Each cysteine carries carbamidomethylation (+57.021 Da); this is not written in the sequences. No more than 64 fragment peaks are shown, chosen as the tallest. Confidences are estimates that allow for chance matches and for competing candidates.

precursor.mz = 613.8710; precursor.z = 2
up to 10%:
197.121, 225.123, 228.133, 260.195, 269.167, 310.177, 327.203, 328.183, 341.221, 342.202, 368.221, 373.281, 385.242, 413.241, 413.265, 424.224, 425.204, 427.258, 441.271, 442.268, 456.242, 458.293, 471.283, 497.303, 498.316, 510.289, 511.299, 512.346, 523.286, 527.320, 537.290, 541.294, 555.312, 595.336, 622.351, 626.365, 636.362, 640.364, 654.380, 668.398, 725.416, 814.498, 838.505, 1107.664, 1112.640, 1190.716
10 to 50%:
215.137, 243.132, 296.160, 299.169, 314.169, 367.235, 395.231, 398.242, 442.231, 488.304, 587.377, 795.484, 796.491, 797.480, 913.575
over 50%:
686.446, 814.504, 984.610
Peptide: EIAVQVVDILK (99%)
Modified residues: none
Precursor mass error: -0.6 ppm
Bond coverage: 8 of 10
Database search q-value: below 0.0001
Protein: Arginine--tRNA ligase (argS, B8H4W0)
Location: 57-67
Taxon: Caulobacter vibrioides
Fragment annotation: 814.50 y7 | 984.61 y9 | 686.45 y6 | 913.58 y8 | 587.38 y5 | 797.48 y7-NH3 | 488.30 y4 | 314.17 b3 | 796.49 y7-H2O | 296.16 b3-H2O | 215.14 a2 | 299.17 int AVQ | 395.23 b4-H2O | 442.23 int QVVD | 398.24 int AVQV | 243.13 b2 | 373.28 y3 | 413.24 b4 | 327.20 int VQV | 541.29 b5 | 228.13 int VQ | 523.29 b5-H2O | 640.36 b6 | 385.24 a4 | 225.12 b2-H2O | 427.26 int VVDI | 342.20 int DIL | 260.20 y2 | 441.27 int VDIL | 622.35 b6-H2O | 471.28 y4-NH3

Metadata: Sample organism: Caulobacter vibrioides NA1000. Sample details: strain: NA1000; material: whole cells. Digestion was done with trypsin. The peptides were measured on timsTOF Pro.